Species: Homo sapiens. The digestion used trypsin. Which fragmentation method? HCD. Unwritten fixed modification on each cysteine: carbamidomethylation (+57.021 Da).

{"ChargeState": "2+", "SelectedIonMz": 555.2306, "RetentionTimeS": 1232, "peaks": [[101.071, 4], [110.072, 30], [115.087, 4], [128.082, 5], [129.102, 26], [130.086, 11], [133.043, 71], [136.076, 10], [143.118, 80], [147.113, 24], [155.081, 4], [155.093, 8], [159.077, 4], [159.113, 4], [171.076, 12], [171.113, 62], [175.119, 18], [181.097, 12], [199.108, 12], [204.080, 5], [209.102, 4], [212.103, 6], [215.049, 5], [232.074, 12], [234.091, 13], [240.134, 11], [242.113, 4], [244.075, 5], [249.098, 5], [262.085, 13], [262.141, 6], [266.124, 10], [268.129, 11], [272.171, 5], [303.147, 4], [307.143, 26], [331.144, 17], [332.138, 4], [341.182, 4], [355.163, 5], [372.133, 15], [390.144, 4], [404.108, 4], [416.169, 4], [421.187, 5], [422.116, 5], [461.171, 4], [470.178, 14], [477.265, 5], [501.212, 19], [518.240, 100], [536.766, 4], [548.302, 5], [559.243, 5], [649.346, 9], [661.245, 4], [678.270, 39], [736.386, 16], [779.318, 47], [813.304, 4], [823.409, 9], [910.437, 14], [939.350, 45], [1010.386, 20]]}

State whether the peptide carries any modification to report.
None.

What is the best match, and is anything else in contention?
VACTCPNCK (prob. 0.99)

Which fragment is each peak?
- y1 +K, 147.113
- y2 +C, 307.143
- y3 +N, 421.187
- y4 +P, 518.240
- y5 +C, 678.270
- y6 +T, 779.318
- y7 +C, 939.350
- y7^2, 470.178
- y8 +A, 1010.386
- b2 +VA, 171.113
- b3 +C, 331.144
- y1-18, 129.102
- y1-17, 130.086
- y4-17, 501.212
- y5-17, 661.245
- y7-18^2, 461.171
- a2, 143.118
- a3, 303.147
- internal AC-28, 204.080
- internal PN, 212.103
- internal AC, 232.074
- internal CT-28, 234.091
- internal CT-18, 244.075
- internal CT, 262.085
- internal CPN, 372.133
- internal CTC-18, 404.108
- internal CTC, 422.116
- C(cam) immonium, 133.043

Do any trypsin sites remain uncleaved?
No missed cleavages.

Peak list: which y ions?
y1, y2, y3, y4, y5, y6, y7 and y8.

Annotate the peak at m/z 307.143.
m/z 307.143 is y2: the last 2 residues (CK), charge 1+.